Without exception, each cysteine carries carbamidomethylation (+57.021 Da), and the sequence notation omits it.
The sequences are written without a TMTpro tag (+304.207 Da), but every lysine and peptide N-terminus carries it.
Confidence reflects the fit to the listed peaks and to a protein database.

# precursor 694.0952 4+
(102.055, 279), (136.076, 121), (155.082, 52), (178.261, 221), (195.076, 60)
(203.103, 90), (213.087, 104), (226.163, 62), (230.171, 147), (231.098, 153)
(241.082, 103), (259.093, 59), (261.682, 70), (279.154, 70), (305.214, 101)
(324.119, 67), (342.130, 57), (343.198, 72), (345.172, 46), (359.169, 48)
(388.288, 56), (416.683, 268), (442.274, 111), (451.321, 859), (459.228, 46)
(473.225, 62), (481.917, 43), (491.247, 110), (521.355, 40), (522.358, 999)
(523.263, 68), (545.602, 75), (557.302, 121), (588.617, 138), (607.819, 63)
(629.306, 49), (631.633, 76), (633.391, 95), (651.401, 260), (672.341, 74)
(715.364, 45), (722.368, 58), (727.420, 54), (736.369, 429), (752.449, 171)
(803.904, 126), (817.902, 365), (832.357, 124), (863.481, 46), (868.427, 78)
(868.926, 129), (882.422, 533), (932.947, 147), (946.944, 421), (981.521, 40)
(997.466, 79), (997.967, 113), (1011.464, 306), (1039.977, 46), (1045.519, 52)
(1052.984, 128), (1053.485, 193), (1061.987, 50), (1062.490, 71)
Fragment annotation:
mz,ion
451.321,y(1) +K
226.163,y(1)^2
522.358,y(2) +A
261.682,y(2)^2
651.401,y(3) +E
752.449,y(4) +T
442.274,b(1) +H
557.302,b(2) +D
279.154,b(2)^2
359.169,b(3)^2 +C
832.357,b(4) +D
416.683,b(4)^2
473.225,b(5)^2 +L
607.819,b(7)^2 +LR
672.341,b(8)^2 +E
736.369,b(9)^2 +Q
491.247,b(9)^3
817.902,b(10)^2 +Y
545.602,b(10)^3
882.422,b(11)^2 +E
588.617,b(11)^3
946.944,b(12)^2 +E
631.633,b(12)^3
1011.464,b(13)^2 +E
1061.987,b(14)^2 +T
633.391,y(3)-18
863.481,y(5)-18
1052.984,b(14)-18^2
1053.485,b(14)-17^2
203.103,ET-28 internal
213.087,ET-18 internal
231.098,ET internal
241.082,EE-18 internal
259.093,EE internal
102.055,immonium E
136.076,immonium Y
305.214,whole tag
1062.490,b(14)^2 isotope
What it could be: {"HDCDLLREQYEEETEAK": "99%"}
Molecular formula: C105[13C]14H187N27[15N]4O42S; Calculated mass: 2772.3522 Da; Precursor mass error: -0.2 ppm; Backbone bonds with an ion: 15 of 16; Protein: Myosin-7 (Myh7, Q91Z83); Residues: 1338-1354; Species: Mus musculus; Stretches of unproven order: L6-R7

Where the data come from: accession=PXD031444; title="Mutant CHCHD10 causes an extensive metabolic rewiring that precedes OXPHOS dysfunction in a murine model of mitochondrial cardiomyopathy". The biological source of the sample is Mus musculus. Recorded for this sample: material: heart. Digest: trypsin. MS instrument: Orbitrap Fusion Lumos | fragmentation: HCD.